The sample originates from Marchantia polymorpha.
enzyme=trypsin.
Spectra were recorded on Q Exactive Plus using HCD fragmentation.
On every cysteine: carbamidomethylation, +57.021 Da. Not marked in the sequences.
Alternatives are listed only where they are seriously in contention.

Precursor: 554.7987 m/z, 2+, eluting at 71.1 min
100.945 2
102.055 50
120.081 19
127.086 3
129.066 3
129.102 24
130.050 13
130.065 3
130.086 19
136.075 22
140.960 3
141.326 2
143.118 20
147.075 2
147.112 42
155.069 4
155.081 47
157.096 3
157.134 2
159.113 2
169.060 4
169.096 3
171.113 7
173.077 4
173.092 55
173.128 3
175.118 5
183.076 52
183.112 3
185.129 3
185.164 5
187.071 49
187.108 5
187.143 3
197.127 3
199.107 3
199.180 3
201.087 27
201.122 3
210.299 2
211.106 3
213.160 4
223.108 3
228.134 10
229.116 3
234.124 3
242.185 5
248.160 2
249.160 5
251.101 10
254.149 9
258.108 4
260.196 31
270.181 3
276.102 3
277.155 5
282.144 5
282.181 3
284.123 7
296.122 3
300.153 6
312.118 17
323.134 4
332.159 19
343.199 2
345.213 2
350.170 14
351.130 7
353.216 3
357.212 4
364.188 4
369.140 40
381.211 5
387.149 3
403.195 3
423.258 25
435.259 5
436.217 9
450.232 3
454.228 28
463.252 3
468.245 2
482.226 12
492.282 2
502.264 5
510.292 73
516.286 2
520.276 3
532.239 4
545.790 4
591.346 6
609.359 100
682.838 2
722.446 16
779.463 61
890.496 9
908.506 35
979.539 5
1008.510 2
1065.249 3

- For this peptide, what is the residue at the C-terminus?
  Lysine, written K.

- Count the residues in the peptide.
  Its length is 10 residues.

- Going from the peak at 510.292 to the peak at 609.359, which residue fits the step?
  The separation is 99.067, consistent with valine (V) at residue mass 99.068.

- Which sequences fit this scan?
  1. EAEGIVSYLK, very strong, 99%

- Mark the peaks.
  102.055 (a1); 129.102 (y1-18); 130.086 (y1-17); 136.075 (Imm-Y); 143.118 (int. GI-28); 147.112 (y1); 159.113 (int. VS-28); 169.060 (int. EG-18); 169.096 (int. VS-18); 171.113 (int. GI); 173.092 (a2); 183.076 (b2-18); 185.164 (int. IV-28); 187.071 (int. EG); 187.108 (int. VS); 201.087 (b2); 213.160 (int. IV); 223.108 (int. SY-28); 242.185 (y2-18); 249.160 (int. YL-28); 251.101 (int. SY); 258.108 (int. AEG); 260.196 (y2); 270.181 (int. GIV); 277.155 (int. YL); 282.144 (int. EGI-18); 300.153 (int. EGI); 312.118 (b3-18); 332.159 (int. VSY-18); 350.170 (int. VSY); 357.212 (int. GIVS); 364.188 (int. SYL); 369.140 (b4-18); 387.149 (b4); 423.258 (y3); 463.252 (int. IVSY); 482.226 (b5-18); 492.282 (y4-18); 510.292 (y4); 545.790 (p-18(2+)); 591.346 (y5-18); 609.359 (y5); 722.446 (y6); 779.463 (y7); 890.496 (y8-18); 908.506 (y8); 979.539 (y9)

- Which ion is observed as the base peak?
  The peak at m/z 609.359 belongs to y5, i.e. the last 5 residues (VSYLK), charge 1+.

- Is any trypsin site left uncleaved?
  It has none.

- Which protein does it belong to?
  Protein disulfide-isomerase (Mp_3g15650, A0AAF6B162), residues 135 to 144; the same sequence is also encoded elsewhere (other genes: 2).